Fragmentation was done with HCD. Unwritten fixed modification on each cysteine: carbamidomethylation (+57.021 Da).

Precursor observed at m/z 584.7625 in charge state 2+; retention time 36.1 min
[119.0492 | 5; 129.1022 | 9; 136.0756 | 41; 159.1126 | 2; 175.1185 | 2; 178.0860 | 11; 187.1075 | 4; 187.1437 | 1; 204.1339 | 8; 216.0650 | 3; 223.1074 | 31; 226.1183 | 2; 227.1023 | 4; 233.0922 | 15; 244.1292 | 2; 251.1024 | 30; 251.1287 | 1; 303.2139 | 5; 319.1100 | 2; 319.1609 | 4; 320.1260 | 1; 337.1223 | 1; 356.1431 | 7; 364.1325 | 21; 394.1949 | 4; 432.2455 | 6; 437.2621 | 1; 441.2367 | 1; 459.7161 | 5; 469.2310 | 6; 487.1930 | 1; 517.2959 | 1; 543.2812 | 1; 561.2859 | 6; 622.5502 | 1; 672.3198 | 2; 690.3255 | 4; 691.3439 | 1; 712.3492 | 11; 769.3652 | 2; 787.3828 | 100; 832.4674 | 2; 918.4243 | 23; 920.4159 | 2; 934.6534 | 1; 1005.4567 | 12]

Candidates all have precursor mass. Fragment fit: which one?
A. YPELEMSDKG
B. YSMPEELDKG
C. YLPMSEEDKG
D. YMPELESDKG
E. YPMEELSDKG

It is B, YSMPEELDKG. How many b and y ions match? 3 for A, 11 for B, 3 for C, 3 for D and 3 for E.

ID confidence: firm, 99%
Assignments:
- 136.0756: immonium Y
- 187.1075: y2-NH3
- 204.1339: y2
- 223.1074: a2
- 227.1023: internal PE
- 233.0922: b2-H2O
- 244.1292: internal DK
- 251.1024: b2
- 319.1609: y3
- 356.1431: internal PEE
- 364.1325: b3-H2O
- 394.1949: y7 2+
- 432.2455: y4
- 459.7161: y8 2+
- 469.2310: internal PEEL
- 543.2812: y5-H2O
- 561.2859: y5
- 672.3198: y6-H2O
- 690.3255: y6
- 712.3492: internal PEELDK
- 769.3652: y7-H2O
- 787.3828: y7
- 918.4243: y8
- 1005.4567: y9